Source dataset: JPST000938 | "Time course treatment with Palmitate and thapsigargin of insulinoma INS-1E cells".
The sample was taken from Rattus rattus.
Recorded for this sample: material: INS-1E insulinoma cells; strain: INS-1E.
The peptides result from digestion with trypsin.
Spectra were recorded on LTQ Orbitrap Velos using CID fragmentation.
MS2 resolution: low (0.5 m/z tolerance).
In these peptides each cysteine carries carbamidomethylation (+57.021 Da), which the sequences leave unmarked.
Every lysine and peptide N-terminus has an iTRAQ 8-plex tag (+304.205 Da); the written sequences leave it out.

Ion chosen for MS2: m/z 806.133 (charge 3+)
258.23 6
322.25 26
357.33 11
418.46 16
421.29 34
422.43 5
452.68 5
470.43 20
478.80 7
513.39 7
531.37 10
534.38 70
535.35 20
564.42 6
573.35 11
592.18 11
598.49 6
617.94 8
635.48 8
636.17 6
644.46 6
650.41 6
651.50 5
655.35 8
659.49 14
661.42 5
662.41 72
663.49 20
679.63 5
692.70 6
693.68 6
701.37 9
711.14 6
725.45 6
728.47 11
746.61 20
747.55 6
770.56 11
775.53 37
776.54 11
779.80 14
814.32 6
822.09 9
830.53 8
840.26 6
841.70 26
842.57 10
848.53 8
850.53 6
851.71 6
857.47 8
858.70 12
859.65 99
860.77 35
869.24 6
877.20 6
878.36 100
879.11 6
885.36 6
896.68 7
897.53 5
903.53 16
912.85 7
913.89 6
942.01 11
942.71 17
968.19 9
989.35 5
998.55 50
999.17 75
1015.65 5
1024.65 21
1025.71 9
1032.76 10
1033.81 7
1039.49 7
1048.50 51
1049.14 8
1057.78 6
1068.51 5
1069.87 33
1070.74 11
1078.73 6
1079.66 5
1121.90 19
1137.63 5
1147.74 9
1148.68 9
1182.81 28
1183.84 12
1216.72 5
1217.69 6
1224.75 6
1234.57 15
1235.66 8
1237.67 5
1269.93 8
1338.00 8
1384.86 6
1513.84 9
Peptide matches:
#1 LLGASLPLLSDEQLQLVM[Oxidation]R - 99%
Formula: C100[13C]7H186N27[15N]O32S
Calculated mass: 2415.3714 Da
Bond coverage: 16 of 18
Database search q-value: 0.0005
Source protein: Myb-binding protein 1A (Mybbp1a, O35821)
Location: 306-324
Observed mass: 2415.377 Da
Order taken from the database: G3-A4, P7-L8
Annotated peaks:
| m/z | ion |
|---|---|
| 322.25 | y2 |
| 421.29 | y3 |
| 534.38 | y4 |
| 662.41 | y5 |
| 775.53 | y6 |
| 903.53 | y7 |
| 1032.76 | y8 |
| 1147.74 | y9 |
| 1234.57 | y10 |
| 617.94 | y10 2+ |
| 779.80 | y13 2+ |
| 418.46 | b1 |
| 531.37 | b2 |
| 659.49 | b4 |
| 746.61 | b5 |
| 859.65 | b6 |
| 1069.87 | b8 |
| 1182.81 | b9 |
| 592.18 | b9 2+ |
| 1269.93 | b10 |
| 635.48 | b10 2+ |
| 1384.86 | b11 |
| 1513.84 | b12 |
| 878.36 | b14 2+ |
| 942.01 | b15 2+ |
| 998.55 | b16 2+ |
| 1048.50 | b17 2+ |
| 1121.90 | b18 2+ |
| 644.46 | y5-H2O |
| 1015.65 | y8-NH3 |
| 1217.69 | y10-NH3 |
| 770.56 | y13-H2O 2+ |
| 513.39 | b2-H2O |
| 728.47 | b5-H2O |
| 841.70 | b6-H2O |
| 422.43 | y3 iso1 |
| 535.35 | y4 iso1 |
| 663.49 | y5 iso1 |
| 747.55 | b5 iso1 |
| 776.54 | y6 iso1 |
| 842.57 | b6-H2O iso1 |
| 860.77 | b6 iso1 |
| 1033.81 | y8 iso1 |
| 1070.74 | b8 iso1 |
| 1183.84 | b9 iso1 |
| 1235.66 | y10 iso1 |